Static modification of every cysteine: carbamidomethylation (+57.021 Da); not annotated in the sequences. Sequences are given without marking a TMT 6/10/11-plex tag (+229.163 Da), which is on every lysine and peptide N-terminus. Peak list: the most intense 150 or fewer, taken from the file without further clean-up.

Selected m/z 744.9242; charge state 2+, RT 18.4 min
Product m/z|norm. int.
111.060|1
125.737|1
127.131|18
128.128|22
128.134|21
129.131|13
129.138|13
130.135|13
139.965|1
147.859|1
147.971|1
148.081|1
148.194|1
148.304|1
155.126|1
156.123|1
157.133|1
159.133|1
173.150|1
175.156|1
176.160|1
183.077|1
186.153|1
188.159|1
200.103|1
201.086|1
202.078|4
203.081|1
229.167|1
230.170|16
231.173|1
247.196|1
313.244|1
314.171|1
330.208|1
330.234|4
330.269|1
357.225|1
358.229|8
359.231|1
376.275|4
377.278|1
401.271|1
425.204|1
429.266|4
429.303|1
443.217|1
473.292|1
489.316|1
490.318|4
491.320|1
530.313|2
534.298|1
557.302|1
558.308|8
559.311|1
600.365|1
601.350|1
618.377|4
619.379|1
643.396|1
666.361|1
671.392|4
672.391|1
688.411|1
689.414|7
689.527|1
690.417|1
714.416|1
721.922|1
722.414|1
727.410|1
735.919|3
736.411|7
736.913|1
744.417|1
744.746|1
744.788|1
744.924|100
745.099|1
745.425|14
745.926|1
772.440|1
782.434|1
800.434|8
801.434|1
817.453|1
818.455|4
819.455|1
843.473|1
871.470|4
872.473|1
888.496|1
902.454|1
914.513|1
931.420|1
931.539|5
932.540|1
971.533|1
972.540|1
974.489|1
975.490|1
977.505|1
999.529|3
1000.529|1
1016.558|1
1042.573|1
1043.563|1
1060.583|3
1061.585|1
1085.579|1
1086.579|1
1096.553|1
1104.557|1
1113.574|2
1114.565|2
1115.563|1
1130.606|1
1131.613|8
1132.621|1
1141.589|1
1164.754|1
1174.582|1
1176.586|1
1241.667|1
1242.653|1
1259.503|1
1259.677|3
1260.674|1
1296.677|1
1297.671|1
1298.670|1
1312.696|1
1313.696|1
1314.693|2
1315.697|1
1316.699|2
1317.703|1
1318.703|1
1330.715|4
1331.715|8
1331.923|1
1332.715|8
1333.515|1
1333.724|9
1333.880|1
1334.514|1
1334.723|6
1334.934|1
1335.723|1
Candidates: {"QAELEAQNK": 0.99}
Mods: only the fixed ones
Error: -0.7 ppm
Share of listed intensity explained: 82%
Bonds covered: 8 of 8
Measured neutral mass: 1487.834 Da
Residues whose order the peaks leave open: none
Explained peaks: 127.131 is tag reporter | 128.128 is tag reporter | 128.134 is tag reporter | 129.131 is tag reporter | 129.138 is tag reporter | 130.135 is tag reporter | 183.077 is AE-H2O internal | 200.103 is AQ internal | 201.086 is AE internal | 230.170 is intact tag | 231.173 is intact tag iso1 | 314.171 is AEL internal | 330.234 is a1 | 358.229 is b1 | 359.231 is b1 iso1 | 376.275 is y1 | 377.278 is y1 iso1 | 401.271 is a2 | 429.266 is b2 | 473.292 is y2-NH3 | 490.318 is y2 | 491.320 is y2 iso1 | 530.313 is a3 | 558.308 is b3 | 559.311 is b3 iso1 | 600.365 is y3-H2O | 601.350 is y3-NH3 | 618.377 is y3 | 619.379 is y3 iso1 | 643.396 is a4 | 671.392 is b4 | 672.391 is b4 iso1 | 689.414 is y4 | 690.417 is y4 iso1 | 735.919 is prec-H2O^2+ | 736.411 is prec-NH3^2+ | 736.913 is prec-NH3^2+ iso1 | 744.924 is prec^2+ | 745.425 is prec^2+ iso1 | 745.926 is prec^2+ iso2 | 772.440 is a5 | 800.434 is b5 | 801.434 is b5 iso1 | 818.455 is y5 | 819.455 is y5 iso1 | 843.473 is a6 | 871.470 is b6 | 872.473 is b6 iso1 | 914.513 is y6-NH3 | 931.539 is y6 | 932.540 is y6 iso1 | 971.533 is a7 | 972.540 is a7 iso1 | 999.529 is b7 | 1000.529 is b7 iso1 | 1042.573 is y7-H2O | 1043.563 is y7-NH3 | 1060.583 is y7 | 1061.585 is y7 iso1 | 1085.579 is a8 | 1086.579 is a8 iso1 | 1096.553 is b8-NH3 | 1113.574 is b8 | 1131.613 is y8 | 1132.621 is y8 iso1

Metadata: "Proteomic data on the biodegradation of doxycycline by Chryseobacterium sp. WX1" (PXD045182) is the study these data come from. The biological source of the sample is Chryseobacterium sp. P567. Sample conditions: strain: WX1; material: cells; time: 24 h; medium: doxycycline degradation medium. Digestion: trypsin. The fragmentation method was HCD, and the measurements were made on Orbitrap Exploris 480.